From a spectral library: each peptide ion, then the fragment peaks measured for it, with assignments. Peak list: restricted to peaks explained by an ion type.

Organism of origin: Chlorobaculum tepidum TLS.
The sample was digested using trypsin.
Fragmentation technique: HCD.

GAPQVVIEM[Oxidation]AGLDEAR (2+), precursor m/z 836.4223
1. 198.124 12 "a3"
2. 226.118 100 "b3"
3. 246.156 13 "y2"
4. 325.187 50 "internal PQV"
5. 354.177 9 "b4"
6. 375.199 17 "y3"
7. 424.255 18 "internal PQVV"
8. 425.251 7 "a5"
9. 436.219 9 "b5-NH3"
10. 453.245 16 "b5"
11. 490.226 8 "y4"
12. 660.331 15 "y6"
13. 731.369 12 "y7"
14. 814.405 25 "y8-CH4SO"
15. 878.403 11 "y8"
16. 943.448 29 "y9-CH4SO"
17. 1007.447 19 "y9"
18. 1056.531 51 "y10-CH4SO"
19. 1120.530 29 "y10"
20. 1155.600 57 "y11-CH4SO"
21. 1219.597 37 "y11"
22. 1254.667 33 "y12-CH4SO"
23. 1318.672 18 "y12"
Confidence in the match: 99%

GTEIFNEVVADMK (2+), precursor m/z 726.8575
1. 244.093 25 "internal NE"
2. 262.119 15 "internal FN"
3. 270.108 100 "b3-H2O"
4. 278.153 48 "y2"
5. 286.140 11 "internal VAD"
6. 288.119 46 "b3"
7. 343.161 23 "internal NEV"
8. 391.161 19 "internal FNE"
9. 393.181 26 "y3"
10. 464.217 50 "y4"
11. 490.230 17 "internal FNEV"
12. 563.286 40 "y5"
13. 662.355 30 "y6"
14. 791.397 19 "y7"
15. 905.439 36 "y8"
16. 1052.508 75 "y9"
17. 1165.592 14 "y10"
Confidence in the match: 99%